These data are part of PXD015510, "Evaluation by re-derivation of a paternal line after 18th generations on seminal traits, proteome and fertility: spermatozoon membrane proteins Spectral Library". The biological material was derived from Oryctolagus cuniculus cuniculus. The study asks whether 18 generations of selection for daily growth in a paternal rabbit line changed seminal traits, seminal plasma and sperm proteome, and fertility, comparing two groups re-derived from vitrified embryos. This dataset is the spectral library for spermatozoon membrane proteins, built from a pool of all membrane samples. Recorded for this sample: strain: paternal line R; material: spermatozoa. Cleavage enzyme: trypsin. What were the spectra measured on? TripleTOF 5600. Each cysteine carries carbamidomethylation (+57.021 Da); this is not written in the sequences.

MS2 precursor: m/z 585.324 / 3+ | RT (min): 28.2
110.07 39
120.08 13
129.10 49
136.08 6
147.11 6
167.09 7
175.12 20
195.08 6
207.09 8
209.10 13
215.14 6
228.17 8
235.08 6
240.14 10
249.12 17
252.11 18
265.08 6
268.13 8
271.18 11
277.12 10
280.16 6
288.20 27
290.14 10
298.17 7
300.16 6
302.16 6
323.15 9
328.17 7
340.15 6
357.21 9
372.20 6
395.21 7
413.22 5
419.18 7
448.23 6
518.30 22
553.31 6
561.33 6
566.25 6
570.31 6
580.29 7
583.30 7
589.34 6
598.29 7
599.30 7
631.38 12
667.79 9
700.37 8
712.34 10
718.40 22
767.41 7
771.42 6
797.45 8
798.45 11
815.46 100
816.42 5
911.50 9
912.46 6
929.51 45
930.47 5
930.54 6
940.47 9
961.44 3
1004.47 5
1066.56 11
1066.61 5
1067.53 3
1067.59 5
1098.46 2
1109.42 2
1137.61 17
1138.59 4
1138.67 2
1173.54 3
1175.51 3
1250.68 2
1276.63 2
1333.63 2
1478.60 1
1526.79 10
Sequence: VKEFLAHNPSLTEIR (high, 99%)
PTMs: none | Elemental formula: C79H128N22O23 | Matched intensity: 55% | Backbone bonds with an ion: 12 of 14 | From protein: Dynein axonemal heavy chain 8 (DNAH8, G1T585) | Neutral mass: 1752.950 Da | Order taken from the database: V1-K2, T12-E13
Peak identities:
ion	m/z
imm(H)	110.07
imm(F)	120.08
y1	175.12
AH internal	209.10
LT internal	215.14
b2	228.17
HN internal	252.11
y2-NH3	271.18
EF internal	277.12
y2	288.20
AHN internal	323.15
b3	357.21
y4	518.30
y5	631.38
y6	718.40
y7-H2O	797.45
y7-NH3	798.45
y7	815.46
y8-H2O	911.50
y8	929.51
y9	1066.56
y10	1137.61
y11	1250.68
y13	1526.79